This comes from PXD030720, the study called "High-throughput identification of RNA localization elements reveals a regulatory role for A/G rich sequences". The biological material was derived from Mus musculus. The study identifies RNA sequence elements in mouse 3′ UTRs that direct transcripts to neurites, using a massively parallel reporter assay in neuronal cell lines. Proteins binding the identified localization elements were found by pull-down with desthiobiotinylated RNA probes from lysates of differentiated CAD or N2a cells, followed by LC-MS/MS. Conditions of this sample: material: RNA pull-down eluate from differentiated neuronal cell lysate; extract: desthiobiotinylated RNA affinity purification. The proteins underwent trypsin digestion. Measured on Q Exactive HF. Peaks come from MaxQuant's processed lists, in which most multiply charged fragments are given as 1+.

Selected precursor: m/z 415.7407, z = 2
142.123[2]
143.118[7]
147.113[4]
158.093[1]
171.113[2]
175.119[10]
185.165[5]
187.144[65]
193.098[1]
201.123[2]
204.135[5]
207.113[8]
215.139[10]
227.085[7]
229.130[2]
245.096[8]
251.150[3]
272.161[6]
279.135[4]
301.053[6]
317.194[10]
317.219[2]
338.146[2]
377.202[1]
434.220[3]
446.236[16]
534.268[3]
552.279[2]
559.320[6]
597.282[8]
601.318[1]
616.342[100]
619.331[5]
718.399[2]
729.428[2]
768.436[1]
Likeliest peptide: TLGIEAAR
Estimated confidence: 95%
PTMs: none; Formula: C35H63N11O12; Calculated monoisotopic mass: 829.4658 Da; Explained intensity: 74%; Bonds covered: 6 of 7; Measured neutral mass: 829.467 Da
Ions assigned:
| m/z | ion |
|---|---|
| 143.118 | internal-LG-CO |
| 158.093 | y1-NH3+ |
| 171.113 | internal-LG |
| 175.119 | y1+ |
| 187.144 | a2+ |
| 215.139 | b2+ |
| 229.130 | y2-NH3+ |
| 272.161 | b3+ |
| 317.194 | y3+ |
| 446.236 | y4+ |
| 559.320 | y5+ |
| 616.342 | y6+ |
| 729.428 | y7+ |